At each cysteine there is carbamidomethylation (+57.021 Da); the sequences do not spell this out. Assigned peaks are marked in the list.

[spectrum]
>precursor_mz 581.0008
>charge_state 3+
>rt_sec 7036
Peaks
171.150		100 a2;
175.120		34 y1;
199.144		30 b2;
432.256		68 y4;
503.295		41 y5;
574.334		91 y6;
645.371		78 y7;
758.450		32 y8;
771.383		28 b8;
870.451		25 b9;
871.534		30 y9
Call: VVSGELDAVILAAAGLSR
Probability correct: 0.99
Other candidates: nothing close
Mods: none | Elemental formula: C76H133N21O25 | Backbone bonds with an ion: 9 of 17 | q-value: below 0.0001 | Residues whose order the peaks leave open: S3-A8, G15-S17

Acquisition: Source species: Microbacterium sp. Sample conditions: strain: HG3. Peptides were produced with trypsin as the protease. Instrument used: Q Exactive HF.